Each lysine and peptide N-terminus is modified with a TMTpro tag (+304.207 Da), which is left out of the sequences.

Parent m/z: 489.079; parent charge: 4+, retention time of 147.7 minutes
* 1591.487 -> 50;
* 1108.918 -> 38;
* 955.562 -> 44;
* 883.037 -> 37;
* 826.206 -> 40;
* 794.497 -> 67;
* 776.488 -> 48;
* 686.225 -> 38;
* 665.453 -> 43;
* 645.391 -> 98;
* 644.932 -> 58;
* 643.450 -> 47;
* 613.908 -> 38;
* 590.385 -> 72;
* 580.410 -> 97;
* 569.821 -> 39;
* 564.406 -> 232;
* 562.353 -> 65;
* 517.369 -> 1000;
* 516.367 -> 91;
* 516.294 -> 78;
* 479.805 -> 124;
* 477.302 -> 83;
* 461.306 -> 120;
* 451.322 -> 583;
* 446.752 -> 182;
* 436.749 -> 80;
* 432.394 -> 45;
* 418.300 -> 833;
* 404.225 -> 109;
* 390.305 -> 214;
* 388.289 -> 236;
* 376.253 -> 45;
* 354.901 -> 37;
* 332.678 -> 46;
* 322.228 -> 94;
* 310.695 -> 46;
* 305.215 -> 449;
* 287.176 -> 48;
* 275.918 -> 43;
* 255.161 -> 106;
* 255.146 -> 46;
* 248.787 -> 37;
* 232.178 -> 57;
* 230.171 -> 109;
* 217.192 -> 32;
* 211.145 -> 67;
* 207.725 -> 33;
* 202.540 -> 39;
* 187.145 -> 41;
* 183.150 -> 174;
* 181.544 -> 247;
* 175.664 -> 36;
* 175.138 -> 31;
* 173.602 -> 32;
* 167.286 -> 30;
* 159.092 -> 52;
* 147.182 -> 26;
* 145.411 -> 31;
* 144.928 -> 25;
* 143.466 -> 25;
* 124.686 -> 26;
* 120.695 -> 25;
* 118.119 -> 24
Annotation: 451.322 y1, 564.406 y2, 665.453 y3, 794.497 y4, 613.908 y5++, 418.300 b1, 517.369 b2, 580.410 b5++, 644.932 b6++, 776.488 y4-H2O, 390.305 a1, 183.150 int. PL-CO, 211.145 int. PL, 562.353 int. KE, 643.450 int. PLK, 305.215 whole tag
Candidate peptides:
1. LVPLKETIK - almost certain, 99%
Modifications: only the fixed ones; Matched intensity: 57%; Bond coverage: 7 of 8; Protein match: ATP synthase F(1) complex catalytic subunit beta, mitochondrial (Atp5f1b, P56480); Location: 481-489; Neutral mass: 1952.287 Da; Order taken from the database: P3-L4

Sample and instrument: The sample was obtained from Mus musculus. Recorded for this sample: strain: Ts65Dn x B6C3F1 offspring; material: cerebral cortex synaptic fraction; extract: Triton-insoluble synaptic fraction. For digestion, trypsin was used. Recorded on Orbitrap Fusion.